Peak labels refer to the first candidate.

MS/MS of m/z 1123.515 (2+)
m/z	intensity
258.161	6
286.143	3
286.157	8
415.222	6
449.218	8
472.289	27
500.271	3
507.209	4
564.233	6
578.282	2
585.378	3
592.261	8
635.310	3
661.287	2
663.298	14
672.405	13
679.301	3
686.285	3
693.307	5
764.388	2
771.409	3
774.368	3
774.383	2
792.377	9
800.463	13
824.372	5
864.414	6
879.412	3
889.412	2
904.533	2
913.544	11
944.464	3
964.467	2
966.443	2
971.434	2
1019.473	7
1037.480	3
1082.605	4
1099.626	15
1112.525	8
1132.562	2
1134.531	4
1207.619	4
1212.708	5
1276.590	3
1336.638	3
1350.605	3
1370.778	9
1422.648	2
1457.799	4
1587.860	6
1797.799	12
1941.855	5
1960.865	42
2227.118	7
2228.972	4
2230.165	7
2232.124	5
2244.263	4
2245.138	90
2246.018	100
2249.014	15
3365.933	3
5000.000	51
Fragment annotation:
258.161	a2
286.157	b2
449.218	b3
661.287	b5
824.372	b6
864.414	y7
971.434	b7
1112.525	y9
1422.648	y11
1797.799	y14
1960.865	y15
2246.018	prec
Peptide candidates:
- WVYPDYFYTFSLWESDK, probability 90%
Modifications: none | Share of listed intensity explained: 32% | Bond coverage: 7 of 16 | Precursor neutral mass: 2245.015 Da | Order not shown by the fragments: W1-V2, P4-D5, T9-F10, S11-K17

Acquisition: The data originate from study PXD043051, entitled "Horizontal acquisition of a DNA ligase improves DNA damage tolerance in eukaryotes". The sample under study is from Adineta vaga. Sample conditions: material: whole animal soluble protein extract. Digestion protease: trypsin. Run on timsTOF Pro.